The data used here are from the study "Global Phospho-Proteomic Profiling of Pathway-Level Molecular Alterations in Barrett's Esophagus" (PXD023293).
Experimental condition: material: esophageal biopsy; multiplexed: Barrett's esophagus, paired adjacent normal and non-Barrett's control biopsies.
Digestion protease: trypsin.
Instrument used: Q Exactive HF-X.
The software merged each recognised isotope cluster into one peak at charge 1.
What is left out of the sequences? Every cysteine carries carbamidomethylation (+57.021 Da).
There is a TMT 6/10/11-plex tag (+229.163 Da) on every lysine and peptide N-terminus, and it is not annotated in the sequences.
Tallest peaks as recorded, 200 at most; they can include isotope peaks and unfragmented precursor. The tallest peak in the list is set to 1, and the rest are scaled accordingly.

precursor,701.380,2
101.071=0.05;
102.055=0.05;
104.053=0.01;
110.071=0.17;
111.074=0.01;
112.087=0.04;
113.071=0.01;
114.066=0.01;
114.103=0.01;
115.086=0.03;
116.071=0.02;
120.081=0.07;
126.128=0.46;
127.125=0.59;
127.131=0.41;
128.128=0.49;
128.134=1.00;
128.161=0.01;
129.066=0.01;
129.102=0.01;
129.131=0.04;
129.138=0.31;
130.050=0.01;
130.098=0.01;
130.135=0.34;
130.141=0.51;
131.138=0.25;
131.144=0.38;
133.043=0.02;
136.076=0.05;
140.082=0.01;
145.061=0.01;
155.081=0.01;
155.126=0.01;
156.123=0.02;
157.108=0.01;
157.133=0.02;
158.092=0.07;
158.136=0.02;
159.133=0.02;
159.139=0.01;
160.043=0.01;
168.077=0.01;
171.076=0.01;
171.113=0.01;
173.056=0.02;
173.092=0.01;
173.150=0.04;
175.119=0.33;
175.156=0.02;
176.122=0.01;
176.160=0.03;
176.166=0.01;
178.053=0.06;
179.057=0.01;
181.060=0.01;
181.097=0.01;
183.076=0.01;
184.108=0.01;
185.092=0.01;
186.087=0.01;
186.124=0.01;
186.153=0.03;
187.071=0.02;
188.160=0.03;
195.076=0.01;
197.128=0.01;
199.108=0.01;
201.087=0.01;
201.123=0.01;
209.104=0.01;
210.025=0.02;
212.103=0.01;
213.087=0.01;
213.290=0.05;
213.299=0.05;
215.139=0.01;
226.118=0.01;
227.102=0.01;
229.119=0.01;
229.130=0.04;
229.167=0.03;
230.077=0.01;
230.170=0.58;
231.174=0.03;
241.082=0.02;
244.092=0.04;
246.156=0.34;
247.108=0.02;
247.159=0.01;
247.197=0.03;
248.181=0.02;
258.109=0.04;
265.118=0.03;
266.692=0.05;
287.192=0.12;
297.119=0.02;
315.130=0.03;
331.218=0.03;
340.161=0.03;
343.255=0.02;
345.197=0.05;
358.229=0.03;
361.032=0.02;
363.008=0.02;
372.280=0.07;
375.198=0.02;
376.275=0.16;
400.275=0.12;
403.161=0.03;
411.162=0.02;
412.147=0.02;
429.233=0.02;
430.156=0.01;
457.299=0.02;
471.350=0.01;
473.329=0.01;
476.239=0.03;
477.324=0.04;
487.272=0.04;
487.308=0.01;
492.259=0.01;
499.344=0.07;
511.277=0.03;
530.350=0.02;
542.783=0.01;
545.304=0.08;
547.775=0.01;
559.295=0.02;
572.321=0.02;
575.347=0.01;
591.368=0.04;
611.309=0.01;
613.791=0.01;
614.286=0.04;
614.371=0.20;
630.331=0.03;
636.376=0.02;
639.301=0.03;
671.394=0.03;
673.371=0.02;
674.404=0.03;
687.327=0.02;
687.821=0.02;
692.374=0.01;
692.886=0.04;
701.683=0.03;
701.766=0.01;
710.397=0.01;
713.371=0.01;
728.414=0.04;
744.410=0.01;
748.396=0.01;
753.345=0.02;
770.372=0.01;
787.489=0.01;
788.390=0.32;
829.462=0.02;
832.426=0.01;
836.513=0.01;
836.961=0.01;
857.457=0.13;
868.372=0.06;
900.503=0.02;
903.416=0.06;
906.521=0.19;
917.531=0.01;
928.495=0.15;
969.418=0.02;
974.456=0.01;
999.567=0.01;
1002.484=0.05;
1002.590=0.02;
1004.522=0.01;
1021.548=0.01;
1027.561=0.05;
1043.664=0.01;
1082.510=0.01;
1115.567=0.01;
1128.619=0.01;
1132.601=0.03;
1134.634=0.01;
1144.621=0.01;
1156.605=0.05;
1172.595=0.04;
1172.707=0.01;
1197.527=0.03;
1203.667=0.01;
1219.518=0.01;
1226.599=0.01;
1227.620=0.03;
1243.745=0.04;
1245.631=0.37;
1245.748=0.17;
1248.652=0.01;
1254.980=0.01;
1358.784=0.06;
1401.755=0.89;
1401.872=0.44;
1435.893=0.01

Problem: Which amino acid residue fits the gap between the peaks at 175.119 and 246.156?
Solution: Measured gap 71.037 versus residue mass 71.037: a match to alanine (A).

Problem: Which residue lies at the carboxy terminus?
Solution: The residue is arginine (R).

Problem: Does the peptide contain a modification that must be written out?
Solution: No.

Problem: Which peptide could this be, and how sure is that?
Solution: GLVDGGEAVEAR
Chance of being right: 0.99
Alternatives: n/a

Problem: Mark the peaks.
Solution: 128.134 -> reporter; 1401.755 -> precursor; 127.125 -> reporter; 230.170 -> tag ion; 130.141 -> reporter; 128.128 -> reporter; 126.128 -> reporter; 127.131 -> reporter; 131.144 -> reporter; 246.156 -> y2; 130.135 -> reporter; 175.119 -> y1; 788.390 -> y8; 129.138 -> reporter; 131.138 -> reporter; 614.371 -> b4; 928.495 -> b8; 857.457 -> b7; 400.275 -> b2; 287.192 -> b1; 545.304 -> y5; 499.344 -> b3; 372.280 -> a2; 158.092 -> y1-NH3; 903.416 -> y9; 1156.605 -> b10; 1027.561 -> b9; 1002.484 -> y10; 102.055 -> imm E; 229.130 -> y2-NH3; 112.087 -> imm R-NH3; 244.092 -> int(GGE); 728.414 -> b6; 129.131 -> reporter; 258.109 -> int(GEA); 671.394 -> b5; 231.174 -> tag ion M+1; 315.130 -> int(GGEA); 829.462 -> a7; 375.198 -> y3; 900.503 -> a8; 157.108 -> y1-H2O; 770.372 -> y8-H2O; 471.350 -> a3; 710.397 -> b6-H2O; 176.122 -> y1 M+1; 692.374 -> precursor-H2O++; 1115.567 -> y11; 247.159 -> y2 M+1; 230.077 -> int(DGG); 999.567 -> a9